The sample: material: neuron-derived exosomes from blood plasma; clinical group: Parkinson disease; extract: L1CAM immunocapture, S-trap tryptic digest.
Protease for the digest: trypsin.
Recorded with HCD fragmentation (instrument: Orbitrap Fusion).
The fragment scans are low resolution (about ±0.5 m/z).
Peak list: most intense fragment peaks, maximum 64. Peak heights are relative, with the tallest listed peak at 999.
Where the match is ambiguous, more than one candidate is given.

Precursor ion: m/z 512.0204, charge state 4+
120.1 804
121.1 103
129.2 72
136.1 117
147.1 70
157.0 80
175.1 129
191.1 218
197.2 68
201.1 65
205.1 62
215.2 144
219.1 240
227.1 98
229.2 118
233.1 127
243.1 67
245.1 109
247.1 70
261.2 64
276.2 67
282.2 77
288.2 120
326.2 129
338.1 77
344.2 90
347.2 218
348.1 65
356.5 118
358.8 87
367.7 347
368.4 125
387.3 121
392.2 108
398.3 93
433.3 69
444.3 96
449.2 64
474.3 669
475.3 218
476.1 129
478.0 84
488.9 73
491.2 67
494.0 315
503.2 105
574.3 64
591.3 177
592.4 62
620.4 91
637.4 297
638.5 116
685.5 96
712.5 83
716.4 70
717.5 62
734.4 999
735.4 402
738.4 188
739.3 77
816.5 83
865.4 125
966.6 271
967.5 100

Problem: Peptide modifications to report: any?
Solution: The answer is no.

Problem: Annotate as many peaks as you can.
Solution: 120.1 [imm. F], 136.1 [imm. Y], 157.0 [y1-H2O], 175.1 [y1], 191.1 [a2], 201.1 [b2-H2O], 219.1 [b2], 288.2 [y2], 347.2 [b3], 367.7 [y6^2+], 387.3 [y3], 433.3 [y7^2+], 444.3 [b4], 474.3 [y4], 475.3 [y4 iso1], 574.3 [b5-NH3], 591.3 [b5], 592.4 [b5 iso1], 637.4 [y5], 638.5 [y5 iso1], 716.4 [y6-H2O], 734.4 [y6], 735.4 [y6 iso1], 738.4 [b6], 739.3 [b6 iso1], 865.4 [y7], 966.6 [y8 or b8]

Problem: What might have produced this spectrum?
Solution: AFQPFFVELTMPYSVIR, probability 99%

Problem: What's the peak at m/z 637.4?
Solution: m/z 637.4 is identified as y5, representing the last 5 residues (YSVIR), charge 1+.